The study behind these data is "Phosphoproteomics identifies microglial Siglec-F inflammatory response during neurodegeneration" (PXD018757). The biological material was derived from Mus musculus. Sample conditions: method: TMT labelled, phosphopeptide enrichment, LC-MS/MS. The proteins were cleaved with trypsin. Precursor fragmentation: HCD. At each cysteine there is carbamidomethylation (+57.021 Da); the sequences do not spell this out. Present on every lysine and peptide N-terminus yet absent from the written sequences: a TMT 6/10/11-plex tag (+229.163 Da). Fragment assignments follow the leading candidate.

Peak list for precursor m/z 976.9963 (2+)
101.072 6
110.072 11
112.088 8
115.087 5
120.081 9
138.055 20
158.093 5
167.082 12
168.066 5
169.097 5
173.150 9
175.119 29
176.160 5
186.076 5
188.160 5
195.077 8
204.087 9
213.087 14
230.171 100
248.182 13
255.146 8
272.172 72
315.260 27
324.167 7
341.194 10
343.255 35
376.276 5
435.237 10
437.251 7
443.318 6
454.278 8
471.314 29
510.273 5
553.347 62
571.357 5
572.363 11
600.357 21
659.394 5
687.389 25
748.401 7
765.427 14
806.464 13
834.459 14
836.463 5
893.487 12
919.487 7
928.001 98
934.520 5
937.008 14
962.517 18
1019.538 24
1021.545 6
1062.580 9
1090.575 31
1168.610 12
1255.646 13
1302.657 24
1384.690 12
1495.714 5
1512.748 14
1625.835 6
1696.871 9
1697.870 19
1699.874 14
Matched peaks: 230.171: tag ion | 928.001: precursor-H3PO4^2+ | 272.172: y(2) | 553.347: y(5)-H3PO4 | 343.255: b(1) | 1090.575: b(8) | 175.119: y(1) | 471.314: b(2) | 315.260: a(1) | 687.389: b(4) | 1302.657: b(10) | 1019.538: b(7) | 600.357: b(3) | 962.517: b(6) | 834.459: b(5) | 765.427: y(7)-H3PO4 | 1512.748: y(14)-H3PO4 | 213.087: internal-PD | 1255.646: y(12)-H3PO4 | 806.464: a(5) | 1384.690: b(11)-NH3 | 893.487: y(9)-H3PO4 | 1168.610: y(11)-H3PO4 | 572.363: a(3) | 341.194: y(3)-H3PO4 | 1062.580: a(8) | 120.081: imm F | 255.146: y(2)-NH3 | 112.088: imm R-NH3 | 1021.545: y(10)-H3PO4 | 443.318: a(2) | 101.072: imm Q | 934.520: a(6) | 169.097: internal-AP | 659.394: a(4) | 158.093: y(1)-NH3 | 836.463: y(8)-H3PO4
Candidates:
* LQESFQGAPDVIS(ph)PR 0.99
Mods: phosphorylation on S13; Formula: C80[13C]4H135N21[15N]O29P; Theoretical neutral mass: 1951.9607 Da; Matched intensity: 78%; Bonds covered: 11 of 14; Protein's organism: Mus musculus; Measured neutral mass: 1951.978 Da